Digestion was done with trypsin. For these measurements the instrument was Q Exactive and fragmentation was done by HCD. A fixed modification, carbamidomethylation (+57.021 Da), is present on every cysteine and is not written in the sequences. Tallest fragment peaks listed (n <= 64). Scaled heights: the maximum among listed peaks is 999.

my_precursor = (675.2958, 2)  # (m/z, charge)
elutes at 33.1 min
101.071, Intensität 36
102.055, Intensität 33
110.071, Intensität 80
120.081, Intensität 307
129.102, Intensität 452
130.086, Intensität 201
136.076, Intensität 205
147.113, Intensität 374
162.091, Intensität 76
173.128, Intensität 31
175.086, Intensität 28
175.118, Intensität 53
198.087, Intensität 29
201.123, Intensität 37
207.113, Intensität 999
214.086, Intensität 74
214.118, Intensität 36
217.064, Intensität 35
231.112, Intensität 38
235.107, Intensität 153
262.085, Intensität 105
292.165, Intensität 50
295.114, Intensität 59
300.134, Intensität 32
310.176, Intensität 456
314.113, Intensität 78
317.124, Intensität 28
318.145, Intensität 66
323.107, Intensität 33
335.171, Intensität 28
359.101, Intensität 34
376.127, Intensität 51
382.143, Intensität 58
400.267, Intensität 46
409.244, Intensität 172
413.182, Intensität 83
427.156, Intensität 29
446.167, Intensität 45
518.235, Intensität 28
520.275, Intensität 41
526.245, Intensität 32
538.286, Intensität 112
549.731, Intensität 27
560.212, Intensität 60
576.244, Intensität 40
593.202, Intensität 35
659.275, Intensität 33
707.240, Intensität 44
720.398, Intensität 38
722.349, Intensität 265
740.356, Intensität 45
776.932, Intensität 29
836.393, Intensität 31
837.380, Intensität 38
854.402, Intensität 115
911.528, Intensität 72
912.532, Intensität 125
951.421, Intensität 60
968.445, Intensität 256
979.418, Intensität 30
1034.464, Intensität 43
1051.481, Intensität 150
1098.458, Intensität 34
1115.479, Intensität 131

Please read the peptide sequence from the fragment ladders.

At charge 2+, a precursor m/z of 675.2958 gives a neutral mass of 1348.577 Da.

From the C-terminus, the y series, with water plus one proton (19.018) as its origin:
y1 147.113: +128.095 = K
y2 310.176: +163.063 = Y
y3 409.244: +99.068 = V
y4 538.286: +129.042 = E
y ion 740.356: +202.070 = possibly A + M, or D + S (order not shown)
y ion 854.402: +114.046 = N
y ion 968.445: +114.043 = N
y ion 1115.479: +147.034 = M(+15.99)
How far from the last y ion to MH+? 234.11 = possibly A + Y, or F + S, or H + P (order not shown)

b ions, from the N-terminus, starting at a proton (1.007):
b2 235.107: +234.100 = possibly A + Y, or F + S, or H + P (order not shown)
b3 382.143: +147.036 = M(+15.99)

Reading, N- to C-terminus: {234.100}M[Oxidation]NN{202.070}EVYK (unresolved stretches are given as masses).

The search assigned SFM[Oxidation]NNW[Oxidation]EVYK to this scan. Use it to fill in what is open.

Gap 234.100 -> SF (234.100)
Gap 202.070 -> W[Oxidation] (202.074)
Its calculated mass is 1348.576 Da, and the precursor gives 1348.577.

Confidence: 90%
Assignments: immonium E (102.055), immonium F (120.081), y1-H2O (129.102), y1-NH3 (130.086), immonium Y (136.076), y1 (147.113), a2 (207.113), b2 (235.107), internal-M[Oxidation]N (262.085), y2-H2O (292.165), y2 (310.176), internal-NW[Oxidation] (317.124), b3-CH4SO (318.145), internal-M[Oxidation]NN (376.127), b3 (382.143), y3 (409.244), internal-NW[Oxidation]E (446.167), y4-H2O (520.275), y4 (538.286), y8-NH3^2+ (549.731), internal-NNW[Oxidation]E (560.212), b5-NH3 (593.202), y5-H2O (722.349), y5 (740.356), y6-H2O (836.393), y6-NH3 (837.380), y6 (854.402), y7-NH3 (951.421), y7 (968.445), y8-CH4SO (1051.481), y8-NH3 (1098.458), y8 (1115.479)